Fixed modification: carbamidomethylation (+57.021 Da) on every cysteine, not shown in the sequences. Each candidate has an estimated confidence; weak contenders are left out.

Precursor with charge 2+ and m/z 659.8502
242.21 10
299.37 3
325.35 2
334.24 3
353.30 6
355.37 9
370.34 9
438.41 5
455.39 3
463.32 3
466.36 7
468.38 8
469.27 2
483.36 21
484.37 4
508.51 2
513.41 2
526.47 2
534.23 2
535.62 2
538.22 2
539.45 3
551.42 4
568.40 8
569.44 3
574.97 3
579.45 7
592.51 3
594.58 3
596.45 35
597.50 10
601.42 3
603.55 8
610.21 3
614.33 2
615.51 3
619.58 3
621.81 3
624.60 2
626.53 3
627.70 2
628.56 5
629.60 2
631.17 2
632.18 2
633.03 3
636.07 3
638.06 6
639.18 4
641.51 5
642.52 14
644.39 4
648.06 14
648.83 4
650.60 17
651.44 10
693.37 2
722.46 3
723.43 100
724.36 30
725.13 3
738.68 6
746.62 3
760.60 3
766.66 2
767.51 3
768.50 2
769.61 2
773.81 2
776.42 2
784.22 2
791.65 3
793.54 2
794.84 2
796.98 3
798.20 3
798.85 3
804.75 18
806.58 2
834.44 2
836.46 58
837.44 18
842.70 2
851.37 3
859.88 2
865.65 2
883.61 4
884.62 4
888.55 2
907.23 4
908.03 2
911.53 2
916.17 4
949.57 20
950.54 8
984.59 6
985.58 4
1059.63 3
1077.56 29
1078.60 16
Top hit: IQGAILPYCQR [confident, 99%]
PTMs: only the fixed ones; Molecular formula: C58H95N17O16S; Mass error: -0.4 ppm; Share of listed intensity explained: 57%; Backbone bonds with an ion: 6 of 10; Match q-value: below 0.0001; Observed mass: 1317.686 Da; Order taken from the database: G3-A4, P7-Y8, C9-R11
What each peak is:
242.21: b2
353.30: b4-17
370.34: b4
455.39: a5
463.32: y3
466.36: b5-17
483.36: b5
484.37: b5 M+1
579.45: b6-17
596.45: b6
597.50: b6 M+1
603.55: y10^2
723.43: y5
724.36: y5 M+1
836.46: y6
837.44: y6 M+1
949.57: y7
950.54: y7 M+1
1077.56: y9
1078.60: y9 M+1

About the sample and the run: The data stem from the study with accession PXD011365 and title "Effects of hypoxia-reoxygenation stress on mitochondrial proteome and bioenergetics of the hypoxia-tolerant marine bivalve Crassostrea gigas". The sample originates from Magallana gigas. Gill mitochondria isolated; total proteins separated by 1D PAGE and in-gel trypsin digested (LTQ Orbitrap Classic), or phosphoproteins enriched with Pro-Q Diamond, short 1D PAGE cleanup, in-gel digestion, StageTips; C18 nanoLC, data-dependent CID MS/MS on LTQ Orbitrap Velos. Experimental condition: material: gill mitochondria; extract: phosphoprotein-enriched mitochondrial proteins. The proteins underwent trypsin digestion. Fragment m/z values are accurate only to about 0.5.